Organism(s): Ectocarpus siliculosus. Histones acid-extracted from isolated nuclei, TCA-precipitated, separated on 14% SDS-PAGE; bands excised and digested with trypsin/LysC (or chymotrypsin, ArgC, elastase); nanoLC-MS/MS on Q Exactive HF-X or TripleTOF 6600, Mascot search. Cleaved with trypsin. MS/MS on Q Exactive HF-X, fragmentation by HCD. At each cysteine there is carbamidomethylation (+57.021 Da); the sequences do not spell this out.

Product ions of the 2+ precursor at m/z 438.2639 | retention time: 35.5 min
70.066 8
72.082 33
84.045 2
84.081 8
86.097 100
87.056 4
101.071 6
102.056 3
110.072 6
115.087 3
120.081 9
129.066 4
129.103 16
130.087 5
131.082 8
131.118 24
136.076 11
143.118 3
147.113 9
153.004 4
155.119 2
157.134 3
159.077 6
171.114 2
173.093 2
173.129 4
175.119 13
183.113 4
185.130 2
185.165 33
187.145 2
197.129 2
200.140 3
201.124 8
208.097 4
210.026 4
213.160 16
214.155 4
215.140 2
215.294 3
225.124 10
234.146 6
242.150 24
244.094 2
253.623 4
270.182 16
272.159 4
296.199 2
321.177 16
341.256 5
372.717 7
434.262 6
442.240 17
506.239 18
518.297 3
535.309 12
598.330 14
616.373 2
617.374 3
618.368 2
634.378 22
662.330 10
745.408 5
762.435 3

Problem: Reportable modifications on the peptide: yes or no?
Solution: No, none to report.

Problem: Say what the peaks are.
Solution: 147.113 [y1], 234.146 [y2], 321.177 [y3], 434.262 [y4], 535.309 [y5], 634.378 [y6], 762.435 [y7], 242.150 [b2], 129.103 [y1-18], 130.087 [y1-17], 616.373 [y6-18], 745.408 [y7-17], 372.717 [y7-18^2], 225.124 [b2-17], 214.155 [a2], 173.129 [internal VT-28], 183.113 [internal VT-18], 187.145 [internal TI-28], 197.129 [internal TI-18], 201.124 [internal VT], 215.140 [internal TI], 72.082 [imm. V], 84.045 [imm. Q-17], 84.081 [imm. K-17], 86.097 [imm. L/I], 101.071 [imm. Q]

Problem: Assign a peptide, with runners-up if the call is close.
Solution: LQVTISSK
Probability correct: 0.99
Alternative assignments: none

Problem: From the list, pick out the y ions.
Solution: y1, y2, y3, y4, y5, y6 and y7.

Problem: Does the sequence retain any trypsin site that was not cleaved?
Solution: No site was missed.

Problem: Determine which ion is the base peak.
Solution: The peak at m/z 86.097 belongs to imm. L/I, i.e. the immonium ion of leucine or isoleucine.

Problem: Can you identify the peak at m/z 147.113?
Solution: m/z 147.113 is labelled y1, which refers to the last residue (K), charge 1+.